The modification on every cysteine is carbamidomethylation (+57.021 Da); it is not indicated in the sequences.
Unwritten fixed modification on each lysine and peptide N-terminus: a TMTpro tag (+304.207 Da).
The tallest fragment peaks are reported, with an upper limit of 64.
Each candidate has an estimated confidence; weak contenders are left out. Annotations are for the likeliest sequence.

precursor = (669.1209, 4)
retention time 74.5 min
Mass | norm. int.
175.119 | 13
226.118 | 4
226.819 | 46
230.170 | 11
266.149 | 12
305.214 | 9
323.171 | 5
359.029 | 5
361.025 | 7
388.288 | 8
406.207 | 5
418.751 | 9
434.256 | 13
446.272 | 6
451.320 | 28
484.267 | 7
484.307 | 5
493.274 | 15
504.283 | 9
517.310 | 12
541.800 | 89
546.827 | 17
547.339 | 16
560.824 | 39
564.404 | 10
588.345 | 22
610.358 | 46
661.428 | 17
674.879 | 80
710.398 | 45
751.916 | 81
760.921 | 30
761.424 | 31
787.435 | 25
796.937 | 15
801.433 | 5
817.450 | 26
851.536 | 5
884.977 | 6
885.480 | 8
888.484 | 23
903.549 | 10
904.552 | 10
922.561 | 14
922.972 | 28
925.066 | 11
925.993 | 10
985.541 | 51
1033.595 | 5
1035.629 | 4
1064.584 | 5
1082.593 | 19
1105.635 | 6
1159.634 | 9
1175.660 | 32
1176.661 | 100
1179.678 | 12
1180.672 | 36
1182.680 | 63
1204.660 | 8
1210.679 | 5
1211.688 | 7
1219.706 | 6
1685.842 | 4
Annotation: y1 +R = 175.119, y4 +IAS = 446.272, y5 +A = 517.310, y6 +A = 588.345, y9 +GTA = 817.450, y10 +A = 888.484, y11 +P = 985.541, y11++ = 493.274, y12 +P = 1082.593, y12++ = 541.800, b4++ = 418.751, b6++ +GN = 504.283, b7++ +L = 560.824, b8 +V = 1219.706, b8++ = 610.358, b9++ +E = 674.879, b10++ +A = 710.398, b11++ +T = 760.921, y11-H2O++ = 484.267, y12-H2O = 1064.584, b11-H2O++ = 751.916, b12-H2O++ = 787.435, b14-NH3++ = 884.977, int PAG = 226.118, int APP = 266.149, int PPAG = 323.171, cleaved tag = 305.214, b11++ 13C = 761.424, b14-NH3++ 13C = 885.480
Candidates:
  FRIDGNLVEATAPPAGTAAAIASR - 99%
Elemental formula: C111[13C]7H194N32[15N]2O36; Calculated monoisotopic mass: 2672.4571 Da; Error: -1.0 ppm; Intensity explained: 56%; Cleavages seen: 15 of 23; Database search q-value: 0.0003; Source protein: Type IV pilus biogenesis protein PilB (pilB, Q6MMW4); Location: 214-237; Taxon: Bdellovibrio bacteriovorus

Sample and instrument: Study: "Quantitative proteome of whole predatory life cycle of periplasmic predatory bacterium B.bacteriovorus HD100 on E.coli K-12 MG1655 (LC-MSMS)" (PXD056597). Species: Bdellovibrio bacteriovorus HD100. The sample: strain: HD100 and K-12 MG1655; material: cell pellet; genotype: wild type; medium: Ca/HEPES buffer. Digested with trypsin. Instrument = Orbitrap Fusion Lumos.